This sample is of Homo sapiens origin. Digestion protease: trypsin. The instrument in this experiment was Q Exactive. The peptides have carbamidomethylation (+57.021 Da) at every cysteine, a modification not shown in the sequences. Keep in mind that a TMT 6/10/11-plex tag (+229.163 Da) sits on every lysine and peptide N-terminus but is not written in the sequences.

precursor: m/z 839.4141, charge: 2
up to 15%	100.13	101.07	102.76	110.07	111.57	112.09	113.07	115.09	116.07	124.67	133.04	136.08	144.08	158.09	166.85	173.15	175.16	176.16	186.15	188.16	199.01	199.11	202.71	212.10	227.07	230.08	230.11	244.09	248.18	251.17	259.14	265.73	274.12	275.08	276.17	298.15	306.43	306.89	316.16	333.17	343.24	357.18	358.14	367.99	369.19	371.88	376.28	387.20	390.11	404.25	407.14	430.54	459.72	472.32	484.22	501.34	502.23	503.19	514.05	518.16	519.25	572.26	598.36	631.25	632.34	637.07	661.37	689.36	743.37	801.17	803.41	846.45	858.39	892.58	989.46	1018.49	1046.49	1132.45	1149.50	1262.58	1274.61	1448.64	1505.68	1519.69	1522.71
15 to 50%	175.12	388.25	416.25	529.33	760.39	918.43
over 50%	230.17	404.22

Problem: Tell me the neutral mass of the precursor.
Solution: 1676.814 Da. Working: subtract the proton mass 1.00728 from the m/z, then multiply by 2.

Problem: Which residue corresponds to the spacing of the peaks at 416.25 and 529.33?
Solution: Delta = 113.08; match: leucine or isoleucine (L/I) (residue mass 113.08).

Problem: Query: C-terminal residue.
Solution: R, arginine.

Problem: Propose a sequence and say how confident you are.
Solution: WLCNDQIDAGTR
Confidence: 99%

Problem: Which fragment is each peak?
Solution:
Q immonium	101.07
R-NH3 immonium	112.09
C(cam) immonium	133.04
y1-NH3	158.09
y1	175.12
internal AGT-H2O	212.10
internal ND	230.08
internal AGT	230.11
whole tag	230.17
internal DQ	244.09
y2-NH3	259.14
internal LC	274.12
internal CN	275.08
y2	276.17
y3-NH3	316.16
internal DQI	357.18
internal NDQ	358.14
y4-NH3	387.20
a1	388.25
internal CND	390.11
y4	404.22
b1	416.25
a2	501.34
y5-NH3	502.23
internal LCND	503.19
internal CNDQ	518.16
y5	519.25
b2	529.33
y6	632.34
a3	661.37
b3	689.36
y7-NH3	743.37
y7	760.39
b4	803.41
y8-NH3	858.39
b5	918.43
y9	989.46
a6	1018.49
b6	1046.49
y10	1149.50
y11	1262.58
b8	1274.61

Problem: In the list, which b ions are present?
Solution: b1, b2, b3, b4, b5, b6 and b8.